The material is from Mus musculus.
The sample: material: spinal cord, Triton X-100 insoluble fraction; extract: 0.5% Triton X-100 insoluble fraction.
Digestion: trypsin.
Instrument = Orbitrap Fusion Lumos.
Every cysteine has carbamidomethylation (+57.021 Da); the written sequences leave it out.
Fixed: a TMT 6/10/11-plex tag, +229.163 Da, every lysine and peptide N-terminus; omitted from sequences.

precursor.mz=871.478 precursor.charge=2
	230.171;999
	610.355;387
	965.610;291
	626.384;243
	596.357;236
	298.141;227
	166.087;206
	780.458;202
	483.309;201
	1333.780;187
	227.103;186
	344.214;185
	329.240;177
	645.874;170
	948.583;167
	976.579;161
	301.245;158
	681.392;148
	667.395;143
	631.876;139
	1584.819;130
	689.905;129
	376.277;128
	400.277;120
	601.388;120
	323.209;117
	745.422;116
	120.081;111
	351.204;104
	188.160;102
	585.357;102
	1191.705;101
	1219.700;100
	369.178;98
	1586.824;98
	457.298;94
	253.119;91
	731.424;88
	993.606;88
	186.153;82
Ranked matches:
* VASRPGPVPEAAQSF | very high
Molecular formula: C75[13C]4H125N20[15N]O23; Bond coverage: 8 of 14; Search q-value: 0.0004; Measured neutral mass: 1740.941 Da; Peptide ends: one end was not made by the enzyme
Peak assignments: 230.171 -> cleaved tag | 610.355 -> b10++ | 965.610 -> a8+ | 626.384 -> b4-NH3+ | 298.141 -> int. PEA | 166.087 -> y1+ | 780.458 -> b6-NH3+ | 329.240 -> b1+ | 645.874 -> b11++ | 976.579 -> b8-NH3+ | 301.245 -> a1+ | 681.392 -> b12++ | 400.277 -> b2+ | 745.422 -> b13++ | 120.081 -> imm(F) | 351.204 -> int. PGPV | 1191.705 -> a10+ | 1219.700 -> b10+ | 369.178 -> int. PEAA | 253.119 -> y2+ | 993.606 -> b8+